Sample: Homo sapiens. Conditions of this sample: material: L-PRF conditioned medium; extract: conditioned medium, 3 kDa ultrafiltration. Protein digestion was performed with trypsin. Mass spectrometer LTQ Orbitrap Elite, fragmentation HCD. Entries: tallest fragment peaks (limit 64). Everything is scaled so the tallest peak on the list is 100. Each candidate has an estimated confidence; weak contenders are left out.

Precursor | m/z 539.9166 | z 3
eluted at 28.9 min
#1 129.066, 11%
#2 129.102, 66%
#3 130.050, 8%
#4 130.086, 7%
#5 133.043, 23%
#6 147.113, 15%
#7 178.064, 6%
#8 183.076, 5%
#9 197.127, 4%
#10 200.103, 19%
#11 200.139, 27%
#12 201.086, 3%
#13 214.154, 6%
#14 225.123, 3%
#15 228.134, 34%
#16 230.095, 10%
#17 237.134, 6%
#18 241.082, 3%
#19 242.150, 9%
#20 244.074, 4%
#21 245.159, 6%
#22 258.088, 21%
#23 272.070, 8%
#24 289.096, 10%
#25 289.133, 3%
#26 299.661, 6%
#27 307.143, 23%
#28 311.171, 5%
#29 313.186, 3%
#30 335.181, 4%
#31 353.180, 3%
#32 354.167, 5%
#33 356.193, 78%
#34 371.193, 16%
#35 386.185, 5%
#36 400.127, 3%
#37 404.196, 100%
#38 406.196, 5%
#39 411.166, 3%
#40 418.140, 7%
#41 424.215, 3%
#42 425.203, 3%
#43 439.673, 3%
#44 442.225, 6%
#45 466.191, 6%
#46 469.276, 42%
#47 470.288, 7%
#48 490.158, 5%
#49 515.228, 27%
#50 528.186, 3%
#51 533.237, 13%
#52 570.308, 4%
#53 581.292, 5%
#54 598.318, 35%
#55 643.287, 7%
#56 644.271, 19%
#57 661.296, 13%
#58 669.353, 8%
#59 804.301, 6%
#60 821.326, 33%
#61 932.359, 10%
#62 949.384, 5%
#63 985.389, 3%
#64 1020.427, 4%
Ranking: {"[+57.0215]-VAQLEAQC[+57.0215]QEPC[+57.0215]K": "likely, 75%"}
Neutral mass: 1616.728 Da
Matched peaks:
#1 129.066, 11% = none
#2 129.102, 66% = a1
#3 130.050, 8% = none
#4 130.086, 7% = y1-NH3
#5 133.043, 23% = imm(C(cam))
#6 147.113, 15% = y1
#7 178.064, 6% = none
#8 183.076, 5% = internal-EA-H2O
#9 197.127, 4% = none
#10 200.103, 19% = internal-AQ
#11 200.139, 27% = a2
#12 201.086, 3% = internal-EA
#13 214.154, 6% = internal-QL-CO
#14 225.123, 3% = none
#15 228.134, 34% = b2
#16 230.095, 10% = internal-PC[+57.0215]-CO
#17 237.134, 6% = none
#18 241.082, 3% = none
#19 242.150, 9% = internal-QL
#20 244.074, 4% = none
#21 245.159, 6% = none
#22 258.088, 21% = internal-PC[+57.0215]
#23 272.070, 8% = none
#24 289.096, 10% = internal-QC[+57.0215]
#25 289.133, 3% = y2-H2O
#26 299.661, 6% = none
#27 307.143, 23% = y2
#28 311.171, 5% = none
#29 313.186, 3% = internal-AQL
#30 335.181, 4% = none
#31 353.180, 3% = internal-QLE-H2O
#32 354.167, 5% = none
#33 356.193, 78% = b3
#34 371.193, 16% = internal-QLE
#35 386.185, 5% = y3-H2O
#36 400.127, 3% = internal-C[+57.0215]QE-H2O
#37 404.196, 100% = y3
#38 406.196, 5% = none
#39 411.166, 3% = y6++
#40 418.140, 7% = internal-C[+57.0215]QE
#41 424.215, 3% = none
#42 425.203, 3% = none
#43 439.673, 3% = none
#44 442.225, 6% = none
#45 466.191, 6% = y7-H2O++
#46 469.276, 42% = b4
#47 470.288, 7% = none
#48 490.158, 5% = none
#49 515.228, 27% = y4-H2O
#50 528.186, 3% = none
#51 533.237, 13% = y4
#52 570.308, 4% = none
#53 581.292, 5% = b5-NH3
#54 598.318, 35% = b5
#55 643.287, 7% = y5-H2O
#56 644.271, 19% = y5-NH3
#57 661.296, 13% = y5
#58 669.353, 8% = b6
#59 804.301, 6% = y6-NH3
#60 821.326, 33% = y6
#61 932.359, 10% = y7-NH3
#62 949.384, 5% = y7
#63 985.389, 3% = none
#64 1020.427, 4% = y8